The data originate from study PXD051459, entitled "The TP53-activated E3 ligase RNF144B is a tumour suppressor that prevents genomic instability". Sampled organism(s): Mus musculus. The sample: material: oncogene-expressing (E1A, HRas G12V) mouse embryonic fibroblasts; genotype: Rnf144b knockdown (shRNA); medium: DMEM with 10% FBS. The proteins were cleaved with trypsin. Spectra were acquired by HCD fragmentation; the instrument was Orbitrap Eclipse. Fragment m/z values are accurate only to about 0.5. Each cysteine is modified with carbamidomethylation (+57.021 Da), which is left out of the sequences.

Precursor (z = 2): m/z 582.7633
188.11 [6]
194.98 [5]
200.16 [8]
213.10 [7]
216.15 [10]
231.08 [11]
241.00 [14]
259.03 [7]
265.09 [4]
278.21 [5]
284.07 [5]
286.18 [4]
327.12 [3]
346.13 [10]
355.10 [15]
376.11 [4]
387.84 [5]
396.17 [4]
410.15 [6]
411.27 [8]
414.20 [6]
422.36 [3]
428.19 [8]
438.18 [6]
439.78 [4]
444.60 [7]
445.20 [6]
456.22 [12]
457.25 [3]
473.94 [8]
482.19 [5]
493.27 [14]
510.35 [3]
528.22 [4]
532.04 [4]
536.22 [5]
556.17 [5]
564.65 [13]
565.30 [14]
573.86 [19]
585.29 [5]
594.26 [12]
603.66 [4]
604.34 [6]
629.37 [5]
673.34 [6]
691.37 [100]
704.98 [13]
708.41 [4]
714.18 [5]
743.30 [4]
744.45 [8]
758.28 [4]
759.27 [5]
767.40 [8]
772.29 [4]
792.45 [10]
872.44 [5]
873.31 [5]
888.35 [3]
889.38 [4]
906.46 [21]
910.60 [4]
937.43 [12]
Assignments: 691.37 y6; 906.46 y8; 573.86 precursor-H2O++; 355.10 b3-H2O; 493.27 y4; 241.00 b2-H2O; 456.22 b4-H2O; 594.26 y5; 231.08 a2; 792.45 y7; 346.13 y6++; 259.03 b2; 673.34 y6-H2O; 759.27 b7; 278.21 y2; 888.35 y8-H2O
Putative peptide: EENTPTSQMK
P(correct): 99%
Other contenders: n/a
Modified residues: none; Error: -0.7 ppm; Cleavages seen: 7 of 9; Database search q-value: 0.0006; Order not shown by the fragments: M9-K10